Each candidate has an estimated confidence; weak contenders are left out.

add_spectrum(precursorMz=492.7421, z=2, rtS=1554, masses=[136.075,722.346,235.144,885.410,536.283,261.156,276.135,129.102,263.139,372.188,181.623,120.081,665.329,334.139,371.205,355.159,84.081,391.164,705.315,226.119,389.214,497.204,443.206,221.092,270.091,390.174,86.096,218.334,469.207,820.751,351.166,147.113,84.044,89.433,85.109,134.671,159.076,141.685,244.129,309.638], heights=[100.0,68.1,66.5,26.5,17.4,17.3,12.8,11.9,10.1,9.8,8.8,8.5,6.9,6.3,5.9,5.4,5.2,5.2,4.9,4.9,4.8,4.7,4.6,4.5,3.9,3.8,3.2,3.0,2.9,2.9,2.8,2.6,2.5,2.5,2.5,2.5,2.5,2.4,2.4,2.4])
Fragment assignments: [(147.11, "y1"), (261.16, "y2"), (389.21, "y3"), (536.28, "y4"), (665.33, "y5"), (722.35, "y6"), (885.41, "y7"), (443.21, "y7^2+"), (263.14, "b2"), (129.10, "y1-H2O"), (244.13, "y2-NH3"), (371.21, "y3-H2O"), (372.19, "y3-NH3"), (705.32, "y6-NH3"), (235.14, "a2"), (221.09, "int YG"), (276.14, "int FQ"), (334.14, "int GEF"), (390.17, "int FQN"), (497.20, "int YGEF"), (84.04, "immonium E-H2O"), (84.08, "immonium K-NH3"), (120.08, "immonium F"), (136.08, "immonium Y")]
Hits:
1. VYGEFQNK [0.99]
Modified residues: none; Elemental formula: C45H65N11O14; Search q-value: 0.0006; Observed mass: 983.470 Da; Cleavage: one end was not made by the enzyme

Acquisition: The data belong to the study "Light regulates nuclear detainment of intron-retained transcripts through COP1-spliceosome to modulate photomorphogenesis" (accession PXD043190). Sampled organism(s): Arabidopsis thaliana. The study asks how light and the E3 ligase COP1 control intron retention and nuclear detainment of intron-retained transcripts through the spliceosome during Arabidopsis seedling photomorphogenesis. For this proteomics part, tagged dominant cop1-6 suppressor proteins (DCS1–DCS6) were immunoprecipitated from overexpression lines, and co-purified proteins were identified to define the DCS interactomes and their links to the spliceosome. Sample conditions: genotype: DCS2 overexpression (YFP tag); treatment: immunoprecipitation bait DCS2 (YFP tag). Enzymatic digestion was performed using trypsin. MS2 spectra: HCD, acquired on Orbitrap Fusion.